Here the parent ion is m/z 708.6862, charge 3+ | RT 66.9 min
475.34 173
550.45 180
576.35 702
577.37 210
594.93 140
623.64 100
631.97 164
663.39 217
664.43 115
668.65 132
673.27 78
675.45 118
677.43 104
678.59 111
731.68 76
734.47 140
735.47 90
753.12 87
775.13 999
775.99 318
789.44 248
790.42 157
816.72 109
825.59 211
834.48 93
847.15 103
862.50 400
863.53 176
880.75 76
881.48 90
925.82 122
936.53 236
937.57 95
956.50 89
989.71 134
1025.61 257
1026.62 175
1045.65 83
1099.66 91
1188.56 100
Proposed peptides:
* (fo)-LTLHGLAQYYM(ox)NVTEAQK, probability 60%
* LT(fo)LHGLAQYYM(ox)NVTEAQK, probability 20%
* something unlisted, probability 20%
The peaks do not settle the modification site.
Precursor neutral mass: 2123.037 Da
Peaks accounted for (best match):
775.13,b13^2
576.35,y5
862.50,b8
1025.61,b9
789.44,y7
936.53,y8
663.39,b6
825.59,b14^2
577.37,y5+i
550.45,y9^2 or b5
863.53,b8+i
1026.62,b9+i
475.34,y4
631.97,y10^2
790.42,y7+i
594.93,b10^2
734.47,b7
989.71,b17^2
668.65,b11^2
925.82,b16^2
675.45,y6
664.43,b6+i
816.72,y14^2 or b14-H2O^2
1188.56,b10
937.57,y8+i
1099.66,y9
731.68,y12^2

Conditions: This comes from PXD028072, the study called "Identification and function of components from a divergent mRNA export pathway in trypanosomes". Species of origin: Trypanosoma cruzi Dm28c. Sample details: strain: Dm28c; treatment: pull-down bait TcSub2. Digested with trypsin. The instrument used was LTQ Orbitrap XL ETD. Fragment masses are of low resolution, good to about 0.5 m/z.